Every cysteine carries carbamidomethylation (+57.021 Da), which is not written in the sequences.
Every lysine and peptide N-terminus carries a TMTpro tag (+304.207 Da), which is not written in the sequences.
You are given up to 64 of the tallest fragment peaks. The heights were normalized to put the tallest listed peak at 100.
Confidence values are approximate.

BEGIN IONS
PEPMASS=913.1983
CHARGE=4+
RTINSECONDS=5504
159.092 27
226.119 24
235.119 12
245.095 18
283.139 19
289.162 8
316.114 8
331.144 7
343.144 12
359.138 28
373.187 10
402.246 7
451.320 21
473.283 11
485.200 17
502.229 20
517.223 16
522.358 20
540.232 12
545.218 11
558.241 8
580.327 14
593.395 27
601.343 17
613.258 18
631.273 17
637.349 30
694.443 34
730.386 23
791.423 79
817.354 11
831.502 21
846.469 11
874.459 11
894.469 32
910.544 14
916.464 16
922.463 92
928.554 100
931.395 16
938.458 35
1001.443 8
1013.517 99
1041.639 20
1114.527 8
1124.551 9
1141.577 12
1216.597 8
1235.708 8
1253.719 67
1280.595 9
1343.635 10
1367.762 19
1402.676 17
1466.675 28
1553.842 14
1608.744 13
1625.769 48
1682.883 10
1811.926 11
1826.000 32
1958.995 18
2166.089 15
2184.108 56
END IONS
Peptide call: STSGPGMPM[Oxidation]NWPQFEEWNPDLPHTAAK
P(correct): 80%
Alternative assignments: STSGPGM[Oxidation]PMNWPQFEEWNPDLPHTAAK 20%
From protein: Protein kinase C and casein kinase substrate in neurons protein 1 (Pacsin1, Q9Z0W5)
Location: 286-312
Organism: Rattus norvegicus
Matched peaks (first sequence):
imm. W: 159.092
PQ internal: 226.119
PH internal: 235.119
PM[Oxidation] internal: 245.095
GPGM internal: 343.144
PM[Oxidation]N internal: 359.138
PQF internal: 373.187
y1: 451.320
PQFE internal: 502.229
y2: 522.358
PM[Oxidation]NW internal: 545.218
b3: 580.327
y3: 593.395
PQFEE internal: 631.273
b4: 637.349
y4: 694.443
b6: 791.423
PQFEEW internal: 817.354
y5: 831.502
a7: 894.469
y6-H2O: 910.544
b7: 922.463
y6: 928.554
y7: 1041.639
b10-CH4SO: 1216.597
y9-H2O: 1235.708
y9: 1253.719
b10: 1280.595
y10: 1367.762
b11-CH4SO: 1402.676
b11: 1466.675
y11: 1553.842
y12: 1682.883
y13: 1811.926
y14: 1958.995
y16-H2O: 2166.089
y16: 2184.108

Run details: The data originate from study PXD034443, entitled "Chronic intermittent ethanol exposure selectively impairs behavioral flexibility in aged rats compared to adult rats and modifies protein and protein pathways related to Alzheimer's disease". The sample originates from Rattus norvegicus. Recorded for this sample: material: hippocampus; time: young adult (8 weeks old at start); tmt mix: ethanol gavage and water gavage rats; fraction: 3. The digesting enzyme was trypsin. The peptides were measured on Q Exactive HF.